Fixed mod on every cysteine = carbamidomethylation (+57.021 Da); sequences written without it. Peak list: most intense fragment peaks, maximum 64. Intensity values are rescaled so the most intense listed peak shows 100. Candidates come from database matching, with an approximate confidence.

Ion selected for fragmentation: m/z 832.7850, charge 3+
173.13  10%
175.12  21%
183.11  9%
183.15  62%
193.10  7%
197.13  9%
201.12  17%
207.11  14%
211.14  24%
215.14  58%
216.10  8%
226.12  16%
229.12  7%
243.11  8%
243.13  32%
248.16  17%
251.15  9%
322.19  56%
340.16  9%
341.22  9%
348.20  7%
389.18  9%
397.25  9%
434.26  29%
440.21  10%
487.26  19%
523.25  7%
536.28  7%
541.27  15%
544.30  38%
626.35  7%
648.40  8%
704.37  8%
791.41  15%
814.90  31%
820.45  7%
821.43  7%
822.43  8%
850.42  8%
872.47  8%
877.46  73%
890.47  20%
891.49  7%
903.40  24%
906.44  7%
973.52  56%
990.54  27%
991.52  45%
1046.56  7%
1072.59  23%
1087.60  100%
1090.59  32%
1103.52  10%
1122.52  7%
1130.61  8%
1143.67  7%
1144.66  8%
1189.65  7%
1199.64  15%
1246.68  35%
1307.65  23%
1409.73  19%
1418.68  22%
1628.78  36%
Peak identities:
mz,ion
248.16,y2 +TK
434.26,y4 +SV
648.40,y6 +TI
820.45,y8 +GD
877.46,y9 +G
990.54,y10 +L
1087.60,y11 +P
544.30,y11^2+
211.14,b2 +LP
348.20,b3 +H
704.37,b6 +LQD
791.41,b7 +S
890.47,b8 +V
991.52,b9 +T
1090.59,b10 +V
1189.65,b11 +V
1246.68,b12 +G
1409.73,b13 +Y
872.47,b8-H2O
973.52,b9-H2O
487.26,b9-H2O^2+
1072.59,b10-H2O
183.15,a2
173.13,int(VT-CO)
183.11,int(VT-H2O)
197.13,int(TI-H2O)
201.12,int(VT)
215.14,int(TI)
251.15,int(HL)
440.21,int(PLGGD)
Proposed sequence: LPHLQDSVTVVGYPLGGDTISVTK
Probability correct: 99%
Mods: none
Chemical formula: C112H182N28O36
Cleavages seen: 16 of 23
Residues whose order the peaks leave open: L1-P2, L4-D6, G17-D18, T19-I20, S21-V22, T23-K24

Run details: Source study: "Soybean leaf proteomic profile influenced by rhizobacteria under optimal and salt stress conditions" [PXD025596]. The specimen is from Glycine max. The digesting enzyme was trypsin. Instrument used: Q Exactive HF.